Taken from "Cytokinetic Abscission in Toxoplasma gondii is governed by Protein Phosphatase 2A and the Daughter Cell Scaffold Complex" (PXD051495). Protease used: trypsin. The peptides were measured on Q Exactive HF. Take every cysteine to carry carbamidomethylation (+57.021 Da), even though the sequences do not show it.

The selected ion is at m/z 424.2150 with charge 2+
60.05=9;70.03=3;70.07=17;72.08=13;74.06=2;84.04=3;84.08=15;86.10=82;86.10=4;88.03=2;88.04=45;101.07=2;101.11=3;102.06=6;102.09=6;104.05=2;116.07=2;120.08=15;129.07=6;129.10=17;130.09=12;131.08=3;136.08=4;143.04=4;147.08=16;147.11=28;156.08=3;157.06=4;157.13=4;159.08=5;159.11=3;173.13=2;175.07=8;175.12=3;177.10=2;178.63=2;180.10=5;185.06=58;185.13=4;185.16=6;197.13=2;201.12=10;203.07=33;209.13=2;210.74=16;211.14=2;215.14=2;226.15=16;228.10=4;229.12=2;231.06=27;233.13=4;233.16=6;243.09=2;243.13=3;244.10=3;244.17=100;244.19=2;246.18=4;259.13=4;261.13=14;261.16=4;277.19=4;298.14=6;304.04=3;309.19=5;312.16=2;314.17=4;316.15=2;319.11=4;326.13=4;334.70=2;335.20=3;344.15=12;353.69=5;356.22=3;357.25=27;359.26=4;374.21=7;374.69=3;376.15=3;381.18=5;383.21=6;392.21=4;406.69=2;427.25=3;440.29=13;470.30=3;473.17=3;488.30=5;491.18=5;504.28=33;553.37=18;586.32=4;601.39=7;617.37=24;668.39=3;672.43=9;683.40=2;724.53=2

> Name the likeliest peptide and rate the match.
DDLM[Oxidation]LPK, probability 0.99

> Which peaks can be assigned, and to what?
147.11 [y1], 244.17 [y2], 357.25 [y3], 504.28 [y4], 617.37 [y5], 309.19 [y5^2], 231.06 [b2], 344.15 [b3], 491.18 [b4], 129.10 [y1-H2O], 130.09 [y1-NH3], 226.15 [y2-H2O], 440.29 [y4-CH4SO], 553.37 [y5-CH4SO], 277.19 [y5-CH4SO^2], 326.13 [b3-H2O], 473.17 [b4-H2O], 88.04 [a1], 203.07 [a2], 316.15 [a3], 392.21 [prec-CH4SO^2], 201.12 [int(DL-CO)], 211.14 [int(LP)], 229.12 [int(DL)], 233.13 [int(LM[Oxidation]-CO)], 261.13 [int(LM[Oxidation])], 374.21 [int(LM[Oxidation]L)], 70.07 [P immonium], 84.08 [K-NH3 immonium], 86.10 [L/I immonium], 101.11 [K immonium], 104.05 [M immonium]